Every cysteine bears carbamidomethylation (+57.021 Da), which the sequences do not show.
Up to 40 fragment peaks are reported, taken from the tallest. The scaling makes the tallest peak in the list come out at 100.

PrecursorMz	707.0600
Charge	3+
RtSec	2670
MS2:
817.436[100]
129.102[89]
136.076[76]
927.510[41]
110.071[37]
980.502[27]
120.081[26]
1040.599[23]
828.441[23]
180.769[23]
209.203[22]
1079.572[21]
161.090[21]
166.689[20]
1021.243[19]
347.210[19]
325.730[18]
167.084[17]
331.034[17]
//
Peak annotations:
817.436 y8
980.502 y9 +Y
1079.572 y10 +V
828.441 b8
927.510 b9 +V
1040.599 b10 +I
129.102 y1-H2O
136.076 imm(Y)
Call: KVTEGVVDVIVYPSAADKTK
ID confidence: 0.90
Modifications: none
Elemental formula: C95H159N23O31
Monoisotopic mass: 2118.1572 Da
Bond coverage: 5 of 19
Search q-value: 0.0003
Organism: Homo sapiens
Measured neutral mass: 2118.158 Da

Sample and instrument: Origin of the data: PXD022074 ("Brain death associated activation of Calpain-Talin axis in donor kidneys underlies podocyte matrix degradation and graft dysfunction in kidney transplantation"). Sample: Homo sapiens. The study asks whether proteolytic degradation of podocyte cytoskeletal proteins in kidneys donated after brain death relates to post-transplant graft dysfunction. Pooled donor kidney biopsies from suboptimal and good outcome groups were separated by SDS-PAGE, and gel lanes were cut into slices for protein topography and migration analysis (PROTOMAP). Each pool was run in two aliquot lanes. Sample details: run type: fraction series; material: kidney cortex biopsy, pooled; fraction: gel slice 11. The proteins had been digested by trypsin. Measurements were performed with Q Exactive HF as the instrument.